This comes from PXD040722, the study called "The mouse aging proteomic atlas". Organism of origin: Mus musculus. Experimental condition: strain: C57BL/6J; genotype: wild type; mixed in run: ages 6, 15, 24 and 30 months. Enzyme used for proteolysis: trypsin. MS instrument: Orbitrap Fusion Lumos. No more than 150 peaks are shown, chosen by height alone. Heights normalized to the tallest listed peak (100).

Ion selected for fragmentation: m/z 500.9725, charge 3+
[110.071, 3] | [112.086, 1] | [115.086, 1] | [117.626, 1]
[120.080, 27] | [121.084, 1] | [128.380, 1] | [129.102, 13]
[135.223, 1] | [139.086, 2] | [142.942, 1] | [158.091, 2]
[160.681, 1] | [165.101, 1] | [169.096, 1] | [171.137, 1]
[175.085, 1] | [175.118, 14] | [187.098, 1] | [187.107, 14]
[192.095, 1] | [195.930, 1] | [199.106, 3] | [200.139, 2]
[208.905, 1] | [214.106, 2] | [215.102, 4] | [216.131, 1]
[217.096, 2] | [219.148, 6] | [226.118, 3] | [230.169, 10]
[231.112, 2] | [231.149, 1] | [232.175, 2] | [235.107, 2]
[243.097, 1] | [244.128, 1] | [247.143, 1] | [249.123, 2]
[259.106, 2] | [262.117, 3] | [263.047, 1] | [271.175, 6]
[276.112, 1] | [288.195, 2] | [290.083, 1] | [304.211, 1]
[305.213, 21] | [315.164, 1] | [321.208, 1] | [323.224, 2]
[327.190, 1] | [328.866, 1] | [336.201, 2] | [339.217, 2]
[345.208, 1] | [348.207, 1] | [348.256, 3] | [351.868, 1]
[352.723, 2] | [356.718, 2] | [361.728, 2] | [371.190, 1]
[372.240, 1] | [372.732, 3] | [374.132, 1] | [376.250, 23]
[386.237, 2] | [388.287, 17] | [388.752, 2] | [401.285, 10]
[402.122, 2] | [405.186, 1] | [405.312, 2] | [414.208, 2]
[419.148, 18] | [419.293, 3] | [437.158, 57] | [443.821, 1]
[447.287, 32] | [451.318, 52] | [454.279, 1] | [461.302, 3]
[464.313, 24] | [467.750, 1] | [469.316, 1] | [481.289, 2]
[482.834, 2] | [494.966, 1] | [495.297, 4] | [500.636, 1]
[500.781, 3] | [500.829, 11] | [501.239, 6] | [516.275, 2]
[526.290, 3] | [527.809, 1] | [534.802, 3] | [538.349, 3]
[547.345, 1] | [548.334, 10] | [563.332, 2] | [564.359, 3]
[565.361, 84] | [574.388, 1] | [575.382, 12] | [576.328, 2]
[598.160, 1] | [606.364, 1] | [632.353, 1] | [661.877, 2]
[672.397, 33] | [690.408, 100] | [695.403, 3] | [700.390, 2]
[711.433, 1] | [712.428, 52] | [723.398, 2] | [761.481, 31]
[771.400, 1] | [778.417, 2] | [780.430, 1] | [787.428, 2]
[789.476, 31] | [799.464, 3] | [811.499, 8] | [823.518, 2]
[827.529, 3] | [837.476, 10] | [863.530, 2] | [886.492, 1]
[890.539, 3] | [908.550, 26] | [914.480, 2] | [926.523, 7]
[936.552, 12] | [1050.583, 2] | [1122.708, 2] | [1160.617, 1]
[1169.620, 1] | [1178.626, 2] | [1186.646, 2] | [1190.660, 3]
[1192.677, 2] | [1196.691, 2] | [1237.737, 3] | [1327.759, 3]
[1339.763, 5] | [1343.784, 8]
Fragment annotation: y1 = 451.32, y2 = 565.36, y3 = 712.43, y3^2 = 356.72, y4 = 811.50, y5 = 926.52, b3 = 575.38, b3^2 = 288.20, b4 = 690.41, b5 = 789.48, b6 = 936.55, b7 = 1050.58, y2-NH3 = 548.33, y3-NH3 = 695.40, y3-NH3^2 = 348.21, b4-H2O = 672.40, b5-H2O^2 = 386.24, a2 = 115.09, a5 = 761.48, a6 = 908.55, precursor-H2O^3 = 494.97, precursor-NH3^3 = 495.30, int DV-CO = 187.11, int DV = 215.10, int VF-CO = 219.15, int VF = 247.14, int FN = 262.12, F immonium = 120.08, whole tag = 305.21, F immonium isotope = 121.08
Ranking:
#1 AAK[TMTpro]DVFNK[TMTpro] (prob. 98%)
Mods: a TMTpro tag on K3 and a TMTpro tag on K8; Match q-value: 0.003; Protein match: Non-selective voltage-gated ion channel VDAC3 (Vdac3, Q60931); Protein positions: 13-20; Species: Mus musculus